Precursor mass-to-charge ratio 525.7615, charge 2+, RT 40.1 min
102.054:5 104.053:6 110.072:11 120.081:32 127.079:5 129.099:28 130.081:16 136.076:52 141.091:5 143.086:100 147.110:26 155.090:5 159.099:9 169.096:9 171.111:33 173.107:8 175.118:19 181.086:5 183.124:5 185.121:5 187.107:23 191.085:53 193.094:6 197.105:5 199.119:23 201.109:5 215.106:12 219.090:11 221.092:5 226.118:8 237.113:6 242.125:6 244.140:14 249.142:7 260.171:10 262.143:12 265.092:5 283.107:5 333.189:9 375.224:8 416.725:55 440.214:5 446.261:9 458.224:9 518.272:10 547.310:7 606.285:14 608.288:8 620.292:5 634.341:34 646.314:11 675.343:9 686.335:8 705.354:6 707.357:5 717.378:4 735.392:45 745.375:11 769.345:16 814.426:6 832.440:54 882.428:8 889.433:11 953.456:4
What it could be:
1) SMPTSTALDK, probability 0.99
PTMs: none; Calculated monoisotopic mass: 1049.5063 Da; Error: +2.0 ppm; Bond coverage: 8 of 9; Organism: Gallus gallus; Measured neutral mass: 1049.508 Da
Matched peaks:
416.725  y8^2
832.440  y8
191.085  a2
735.392  y7
634.341  y6
147.110  y1
262.143  y2
446.261  y4
458.224  int. PTSTA
375.224  y3
547.310  y5
104.053  immonium M
814.426  y8-H2O
717.378  y7-H2O

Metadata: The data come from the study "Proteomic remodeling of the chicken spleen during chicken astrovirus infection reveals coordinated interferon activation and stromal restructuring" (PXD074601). This one is from Gallus gallus. The enzyme used for digestion was trypsin. Mass spectrometer used: Q Exactive.